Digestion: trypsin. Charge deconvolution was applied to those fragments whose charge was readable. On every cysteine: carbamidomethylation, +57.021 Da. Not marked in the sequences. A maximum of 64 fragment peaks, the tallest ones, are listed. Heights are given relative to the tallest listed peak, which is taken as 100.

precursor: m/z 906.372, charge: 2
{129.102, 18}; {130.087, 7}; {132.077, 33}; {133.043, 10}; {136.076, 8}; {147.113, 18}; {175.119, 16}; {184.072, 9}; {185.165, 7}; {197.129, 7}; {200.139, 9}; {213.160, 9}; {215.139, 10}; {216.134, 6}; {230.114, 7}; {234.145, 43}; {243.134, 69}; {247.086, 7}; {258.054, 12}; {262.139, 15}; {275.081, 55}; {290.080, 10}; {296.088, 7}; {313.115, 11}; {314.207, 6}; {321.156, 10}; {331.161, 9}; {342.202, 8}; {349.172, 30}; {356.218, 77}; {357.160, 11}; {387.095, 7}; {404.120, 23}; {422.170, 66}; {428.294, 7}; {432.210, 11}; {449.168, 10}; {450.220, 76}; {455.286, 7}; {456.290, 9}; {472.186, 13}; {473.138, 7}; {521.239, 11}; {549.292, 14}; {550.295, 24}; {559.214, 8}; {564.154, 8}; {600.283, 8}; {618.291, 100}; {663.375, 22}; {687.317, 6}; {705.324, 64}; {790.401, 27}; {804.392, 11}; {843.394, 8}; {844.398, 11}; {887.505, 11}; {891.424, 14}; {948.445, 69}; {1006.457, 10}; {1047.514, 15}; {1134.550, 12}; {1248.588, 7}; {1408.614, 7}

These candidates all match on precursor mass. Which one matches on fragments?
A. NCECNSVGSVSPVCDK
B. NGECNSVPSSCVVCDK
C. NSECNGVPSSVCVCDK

NCECNSVGSVSPVCDK, listed as A. Per candidate, the matched b and y ions number 16 for A, 4 for B and 4 for C.

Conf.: 99%
Annotated peaks: y1-H2O at 129.102, y1-NH3 at 130.087, C(cam) immonium at 133.043, y1 at 147.113, int. PV at 197.129, a2 at 247.086, b2-NH3 at 258.054, y2 at 262.139, b2 at 275.081, int. CE at 290.080, int. SVGS at 331.161, int. PVC at 357.160, b3-NH3 at 387.095, b3 at 404.120, y3 at 422.170, int. PVCD at 472.186, y4 at 521.239, b4 at 564.154, y5-H2O at 600.283, y5 at 618.291, y6-H2O at 687.317, y6 at 705.324, y7 at 804.392, y8 at 891.424, y9 at 948.445, y10 at 1047.514, y11 at 1134.550, y12 at 1248.588, y13 at 1408.614